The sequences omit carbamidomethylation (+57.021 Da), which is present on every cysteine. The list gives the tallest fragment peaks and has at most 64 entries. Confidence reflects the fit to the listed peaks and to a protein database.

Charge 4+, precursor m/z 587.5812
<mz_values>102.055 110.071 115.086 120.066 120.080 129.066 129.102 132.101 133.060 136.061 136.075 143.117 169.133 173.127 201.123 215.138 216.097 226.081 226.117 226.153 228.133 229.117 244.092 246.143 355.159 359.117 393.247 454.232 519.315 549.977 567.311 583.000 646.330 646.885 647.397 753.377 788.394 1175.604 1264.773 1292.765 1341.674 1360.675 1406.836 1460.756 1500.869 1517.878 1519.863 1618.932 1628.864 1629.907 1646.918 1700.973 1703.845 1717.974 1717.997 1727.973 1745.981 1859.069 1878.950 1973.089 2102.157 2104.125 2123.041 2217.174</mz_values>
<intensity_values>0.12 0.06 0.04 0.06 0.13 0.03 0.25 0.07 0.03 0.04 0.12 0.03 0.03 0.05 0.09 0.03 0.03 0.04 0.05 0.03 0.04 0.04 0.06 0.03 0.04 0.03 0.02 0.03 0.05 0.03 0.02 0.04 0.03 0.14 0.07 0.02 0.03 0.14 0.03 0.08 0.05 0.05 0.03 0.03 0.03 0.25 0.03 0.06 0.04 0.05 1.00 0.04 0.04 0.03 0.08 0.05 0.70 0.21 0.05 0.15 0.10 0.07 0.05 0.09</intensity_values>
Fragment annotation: y(1) +L 132.101; y(2) +N 246.143; b(4) 519.315; b(11) 1292.765; b(11)²⁺ 646.885; b(13) +PQ 1517.878; b(14) +E 1646.918; b(15) +V 1745.981; b(16) +L 1859.069; b(18) +NE 2102.157; y(2)-H2O 228.133; y(2)-NH3 229.117; b(14)-NH3 1629.907; b(15)-H2O 1727.973; a(11) 1264.773; a(14) 1618.932; a(15) 1717.997; int NE-CO 216.097; int NE-H2O 226.081; int PQ 226.117; int PK 226.153; int NE 244.092; int PQE 355.159; int PQEVL 567.311; Imm-E 102.055; Imm-H 110.071
Putative IDs: {"RPKHPIKHQGLPQEVLNENL": 0.90}
Modified residues: none; Formula: C104H171N33O29; Theoretical neutral mass: 2346.2920 Da; Mass error: +1.6 ppm; Share of listed intensity explained: 62%; Backbone bonds with an ion: 8 of 19; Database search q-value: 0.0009; Protein match: Alpha-S1-casein (CSN1S1, P02662); Position in protein: 16-35; Precursor neutral mass: 2346.296 Da; Order not shown by the fragments: R1-H4, P5-L11, P12-Q13, N17-E18

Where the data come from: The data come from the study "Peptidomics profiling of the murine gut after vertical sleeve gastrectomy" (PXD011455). The sample under study is from Mus musculus. Conditions of this sample: extract: 80% acetonitrile supernatant, HLB solid phase extraction, reduced and alkylated peptides. There was no protease digestion in this experiment. The mass spectrometer used for acquisition was Q Exactive.